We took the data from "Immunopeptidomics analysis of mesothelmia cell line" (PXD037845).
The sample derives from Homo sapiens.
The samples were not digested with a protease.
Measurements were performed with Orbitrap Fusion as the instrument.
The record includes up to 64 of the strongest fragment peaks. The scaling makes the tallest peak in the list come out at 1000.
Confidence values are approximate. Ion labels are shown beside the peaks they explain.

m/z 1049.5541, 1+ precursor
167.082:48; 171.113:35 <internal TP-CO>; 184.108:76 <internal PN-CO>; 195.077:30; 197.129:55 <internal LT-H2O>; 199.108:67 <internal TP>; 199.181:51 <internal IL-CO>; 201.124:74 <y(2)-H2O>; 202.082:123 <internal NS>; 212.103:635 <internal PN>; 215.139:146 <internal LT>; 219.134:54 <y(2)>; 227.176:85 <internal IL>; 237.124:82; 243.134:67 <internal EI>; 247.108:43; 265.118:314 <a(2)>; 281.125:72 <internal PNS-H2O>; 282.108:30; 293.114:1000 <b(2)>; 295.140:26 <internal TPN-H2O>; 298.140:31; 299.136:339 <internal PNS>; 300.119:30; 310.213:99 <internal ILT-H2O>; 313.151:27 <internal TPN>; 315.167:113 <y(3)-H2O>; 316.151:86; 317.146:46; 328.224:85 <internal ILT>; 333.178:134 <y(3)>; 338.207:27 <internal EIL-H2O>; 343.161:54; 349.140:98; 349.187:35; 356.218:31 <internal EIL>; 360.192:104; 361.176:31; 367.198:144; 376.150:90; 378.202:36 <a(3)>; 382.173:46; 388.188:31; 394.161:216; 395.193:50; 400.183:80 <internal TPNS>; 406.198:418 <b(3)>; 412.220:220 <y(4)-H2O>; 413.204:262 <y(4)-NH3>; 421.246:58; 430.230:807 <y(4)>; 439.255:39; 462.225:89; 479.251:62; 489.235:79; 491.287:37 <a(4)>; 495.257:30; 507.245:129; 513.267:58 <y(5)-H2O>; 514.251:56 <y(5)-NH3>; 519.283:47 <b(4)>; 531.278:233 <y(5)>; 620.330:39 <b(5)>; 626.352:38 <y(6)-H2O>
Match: YEILTPNSI 99%
Mods: none; Formula: C48H76N10O16; Calculated mass: 1048.5441 Da; Matched intensity: 77%; Cleavages seen: 6 of 8; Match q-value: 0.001; Precursor neutral mass: 1048.547 Da; Order taken from the database: Y1-E2, S8-I9